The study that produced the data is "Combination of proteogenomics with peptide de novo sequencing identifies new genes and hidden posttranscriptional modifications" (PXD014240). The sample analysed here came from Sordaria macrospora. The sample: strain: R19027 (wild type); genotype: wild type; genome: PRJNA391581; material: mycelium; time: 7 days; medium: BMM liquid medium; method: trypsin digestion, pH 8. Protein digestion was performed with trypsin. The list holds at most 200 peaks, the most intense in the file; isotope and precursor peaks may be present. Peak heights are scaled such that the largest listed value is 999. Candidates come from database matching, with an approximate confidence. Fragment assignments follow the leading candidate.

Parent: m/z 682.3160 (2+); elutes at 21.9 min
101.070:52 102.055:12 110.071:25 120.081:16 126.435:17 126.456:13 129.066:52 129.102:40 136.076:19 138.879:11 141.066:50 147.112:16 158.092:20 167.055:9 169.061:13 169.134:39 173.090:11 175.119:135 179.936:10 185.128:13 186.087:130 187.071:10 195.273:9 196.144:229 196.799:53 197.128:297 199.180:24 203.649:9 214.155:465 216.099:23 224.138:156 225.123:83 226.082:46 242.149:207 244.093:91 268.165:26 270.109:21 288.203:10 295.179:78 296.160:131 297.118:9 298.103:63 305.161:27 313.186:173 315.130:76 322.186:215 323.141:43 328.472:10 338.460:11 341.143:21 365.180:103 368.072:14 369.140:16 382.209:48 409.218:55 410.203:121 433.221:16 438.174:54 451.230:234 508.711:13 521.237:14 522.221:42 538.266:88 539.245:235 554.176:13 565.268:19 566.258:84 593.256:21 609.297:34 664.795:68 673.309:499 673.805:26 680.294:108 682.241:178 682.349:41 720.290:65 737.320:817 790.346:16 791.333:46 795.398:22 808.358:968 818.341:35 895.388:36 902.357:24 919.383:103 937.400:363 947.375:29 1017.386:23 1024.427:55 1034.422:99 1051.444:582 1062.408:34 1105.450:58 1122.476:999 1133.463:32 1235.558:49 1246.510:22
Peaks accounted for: y1+ (175.119), y2+ (322.186), y3+ (451.230), y4+ (566.258), y5+ (680.294), y6+ (737.320), y7+ (808.358), y8+ (937.400), y9+ (1051.444), y10+ (1122.476), y11+ (1235.558), b2+ (242.149), b3+ (313.186), y1-NH3+ (158.092), y2-NH3+ (305.161), y3-H2O+ (433.221), y6-NH3+ (720.290), y7-H2O+ (790.346), y7-NH3+ (791.333), y8-H2O+ (919.383), y9-NH3+ (1034.422), y10-NH3+ (1105.450), b2-H2O+ (224.138), b2-NH3+ (225.123), b3-H2O+ (295.179), b3-NH3+ (296.160), b4-H2O+ (409.218), b4-NH3+ (410.203), b5-H2O+ (538.266), b5-NH3+ (539.245), b6-H2O+ (609.297), b9-H2O+ (895.388), b10-H2O+ (1024.427), a1+ (101.070), a2+ (214.155), p-H2O++ (673.309), AG internal (129.066), LA internal (185.128), AN internal (186.087), NE-CO internal (216.099), NE-H2O internal (226.082), NE internal (244.093), ANE-H2O internal (297.118), ANE internal (315.130), imm. E (102.055), imm. F (120.081), p-H2O++ 13C (673.805)
Suggested sequence: QLANEAGNDEFR (prob. 99%)
Chemical formula: C56H86N18O22
Calculated monoisotopic mass: 1362.6164 Da
Intensity explained: 80%
Backbone bonds with an ion: 11 of 11
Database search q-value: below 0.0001
Taxon: Sordaria macrospora
Precursor neutral mass: 1362.617 Da
Order taken from the database: none